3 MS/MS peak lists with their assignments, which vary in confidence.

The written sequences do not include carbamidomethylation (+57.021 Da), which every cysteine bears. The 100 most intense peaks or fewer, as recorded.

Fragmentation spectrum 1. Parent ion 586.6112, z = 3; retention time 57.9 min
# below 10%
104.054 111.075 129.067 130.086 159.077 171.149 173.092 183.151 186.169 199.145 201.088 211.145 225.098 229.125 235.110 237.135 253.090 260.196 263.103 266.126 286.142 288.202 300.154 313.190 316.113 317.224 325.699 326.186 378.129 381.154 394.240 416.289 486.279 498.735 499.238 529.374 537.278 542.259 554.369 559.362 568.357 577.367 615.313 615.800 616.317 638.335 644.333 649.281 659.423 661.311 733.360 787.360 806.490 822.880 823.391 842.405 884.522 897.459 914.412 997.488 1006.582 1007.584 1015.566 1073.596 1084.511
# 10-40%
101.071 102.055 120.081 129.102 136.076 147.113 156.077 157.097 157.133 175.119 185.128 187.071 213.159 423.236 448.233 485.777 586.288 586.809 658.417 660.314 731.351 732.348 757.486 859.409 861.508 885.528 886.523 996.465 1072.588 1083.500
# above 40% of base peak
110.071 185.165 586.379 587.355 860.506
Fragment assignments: 175.12 is y1, 448.23 is y4, 660.31 is y6, 731.35 is y7, 859.41 is y8, 996.47 is y9, 498.74 is y9^2+, 1083.50 is y10, 542.26 is y10^2+, 787.36 is y14^2+, 822.88 is y15^2+, 185.13 is b2, 300.15 is b3, 229.13 is y2-17, 157.13 is a2, 378.13 is internal DFD, 101.07 is imm Q, 104.05 is imm M, 110.07 is imm H, 120.08 is imm F, 111.08 is imm H M+1, 499.24 is y9^2+ M+1, 732.35 is y7 M+1, 1084.51 is y10 M+1
Match: IADFDLSHQAPDMAAR [leaning, 75%]; or anything else [doubtful, 25%]

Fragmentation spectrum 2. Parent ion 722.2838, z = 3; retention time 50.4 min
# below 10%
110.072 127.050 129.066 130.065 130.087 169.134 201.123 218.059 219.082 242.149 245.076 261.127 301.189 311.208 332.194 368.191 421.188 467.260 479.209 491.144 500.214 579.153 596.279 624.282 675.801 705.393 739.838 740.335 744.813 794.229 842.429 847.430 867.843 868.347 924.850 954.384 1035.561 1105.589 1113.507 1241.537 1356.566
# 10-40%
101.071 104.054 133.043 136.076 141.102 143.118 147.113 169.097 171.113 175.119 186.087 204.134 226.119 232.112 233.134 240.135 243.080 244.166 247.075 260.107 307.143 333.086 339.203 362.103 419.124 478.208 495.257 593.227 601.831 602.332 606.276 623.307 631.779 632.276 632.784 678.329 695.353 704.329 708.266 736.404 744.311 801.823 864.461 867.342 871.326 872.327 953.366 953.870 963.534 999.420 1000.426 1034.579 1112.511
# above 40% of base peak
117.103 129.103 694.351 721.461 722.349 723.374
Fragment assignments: 147.11 is y1, 307.14 is y2, 421.19 is y3, 478.21 is y4, 593.23 is y5, 708.27 is y6, 871.33 is y7, 999.42 is y8, 500.21 is y8^2+, 1112.51 is y9, 1241.54 is y10, 1356.57 is y11, 744.31 is y12^2+, 801.82 is y13^2+, 867.34 is y14^2+, 924.85 is y15^2+, 953.37 is y16^2+, 260.11 is b2, 129.10 is y1-18, 130.09 is y1-17, 232.11 is a2, 333.09 is internal CGD, 362.10 is internal DMD, 419.12 is internal GDMD, 491.14 is internal DMDE, 104.05 is imm M, 133.04 is imm C(cam), 136.08 is imm Y, 479.21 is y4 M+1, 744.81 is y12^2+ M+1, 867.84 is y14^2+ M+1, 868.35 is y14^2+ M+2, 872.33 is y7 M+1, 953.87 is y16^2+ M+1, 1000.43 is y8 M+1, 1113.51 is y9 M+1
Match: VCGDMDMDEIKYDDGNCK [confident, 99%]
Mods: only the fixed ones

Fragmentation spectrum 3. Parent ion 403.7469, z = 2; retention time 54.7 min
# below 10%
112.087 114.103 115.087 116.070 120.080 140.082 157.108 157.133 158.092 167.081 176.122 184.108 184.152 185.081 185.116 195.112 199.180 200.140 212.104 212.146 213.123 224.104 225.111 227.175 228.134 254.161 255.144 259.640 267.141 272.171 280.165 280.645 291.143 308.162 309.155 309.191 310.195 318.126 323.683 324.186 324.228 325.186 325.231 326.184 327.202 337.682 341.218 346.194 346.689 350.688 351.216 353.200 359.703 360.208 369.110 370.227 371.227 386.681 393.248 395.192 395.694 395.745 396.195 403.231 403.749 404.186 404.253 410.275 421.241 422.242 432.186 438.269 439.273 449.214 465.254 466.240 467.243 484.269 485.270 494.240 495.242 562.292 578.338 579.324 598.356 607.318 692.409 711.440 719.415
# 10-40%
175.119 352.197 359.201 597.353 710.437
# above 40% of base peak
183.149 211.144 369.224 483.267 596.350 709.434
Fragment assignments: 175.12 is y1, 272.17 is y2, 369.22 is y3, 483.27 is y4, 596.35 is y5, 709.43 is y6, 211.14 is b2, 324.23 is b3, 438.27 is b4, 157.11 is y1-18, 158.09 is y1-17, 254.16 is y2-18, 255.14 is y2-17, 351.22 is y3-18, 352.20 is y3-17, 465.25 is y4-18, 466.24 is y4-17, 579.32 is y5-17, 692.41 is y6-17, 421.24 is b4-17, 183.15 is a2, 410.28 is a4, 403.75 is prec^2+, 184.11 is internal NP-28, 195.11 is internal PP, 199.18 is internal LL-28, 200.14 is internal LN-28, 212.10 is internal NP, 227.18 is internal LL, 228.13 is internal LN, 309.16 is internal NPP, 325.19 is internal LNP, 341.22 is internal LLN, 422.24 is internal LNPP, 112.09 is imm R-17, 176.12 is y1 M+1, 184.15 is a2 M+1, 212.15 is b2 M+1, 325.23 is b3 M+1, 353.20 is y3-17 M+1, 370.23 is y3 M+1, 371.23 is y3 M+2, 404.25 is prec^2+ M+1, 439.27 is b4 M+1, 467.24 is y4-17 M+1, 484.27 is y4 M+1, 485.27 is y4 M+2, 597.35 is y5 M+1, 598.36 is y5 M+2, 710.44 is y6 M+1, 711.44 is y6 M+2
Match: PLLNPPR [confident, 99%]
Mods: none

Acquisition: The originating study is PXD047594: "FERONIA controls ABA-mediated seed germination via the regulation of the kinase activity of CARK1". The sample was taken from Arabidopsis thaliana. The sample: material: immunoprecipitated protein; extract: immunoprecipitation, tryptic digest. Digest: trypsin. Tandem mass spectra were obtained on Q Exactive HF by means of HCD fragmentation.